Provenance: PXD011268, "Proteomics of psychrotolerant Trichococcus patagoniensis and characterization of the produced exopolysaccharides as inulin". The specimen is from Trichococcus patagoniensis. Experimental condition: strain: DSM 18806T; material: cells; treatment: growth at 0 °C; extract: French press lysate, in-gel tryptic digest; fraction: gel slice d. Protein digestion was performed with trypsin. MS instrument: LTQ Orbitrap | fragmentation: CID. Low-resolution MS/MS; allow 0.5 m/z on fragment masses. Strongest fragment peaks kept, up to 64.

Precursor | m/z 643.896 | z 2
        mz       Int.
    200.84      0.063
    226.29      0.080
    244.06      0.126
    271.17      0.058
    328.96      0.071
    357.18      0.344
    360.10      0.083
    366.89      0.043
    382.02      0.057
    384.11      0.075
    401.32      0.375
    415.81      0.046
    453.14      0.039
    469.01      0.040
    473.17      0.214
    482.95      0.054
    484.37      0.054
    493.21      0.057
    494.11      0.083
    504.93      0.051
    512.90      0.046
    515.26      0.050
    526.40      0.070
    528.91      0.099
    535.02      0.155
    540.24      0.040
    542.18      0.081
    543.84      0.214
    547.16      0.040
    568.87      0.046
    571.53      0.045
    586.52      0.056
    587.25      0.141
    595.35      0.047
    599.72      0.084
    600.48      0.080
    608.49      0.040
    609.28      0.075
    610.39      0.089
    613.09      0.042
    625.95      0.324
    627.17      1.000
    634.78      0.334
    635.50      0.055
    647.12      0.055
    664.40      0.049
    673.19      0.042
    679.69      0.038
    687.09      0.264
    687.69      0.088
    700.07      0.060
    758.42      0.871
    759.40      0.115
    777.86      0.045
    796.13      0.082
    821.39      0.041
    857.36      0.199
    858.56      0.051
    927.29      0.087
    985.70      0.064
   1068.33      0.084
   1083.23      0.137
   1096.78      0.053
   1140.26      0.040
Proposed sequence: LSTQVATILRGK
Posterior probability: 0.99
Mods: none; Formula: C56H103N17O17; Backbone bonds with an ion: 9 of 11; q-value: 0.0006; Precursor neutral mass: 1285.777 Da
Interpreted peaks: 200.84 [b2] | 360.10 [y3] | 473.17 [y4] | 493.21 [y9++] | 528.91 [b5] | 542.18 [b10++] | 543.84 [y10++] | 587.25 [y11++] | 634.78 [p-H2O++] | 673.19 [a7] | 687.09 [y6] | 758.42 [y7] | 759.40 [y7 M+1] | 796.13 [b8-H2O] | 857.36 [y8] | 927.29 [b9] | 1068.33 [y10-H2O] | 1083.23 [b10]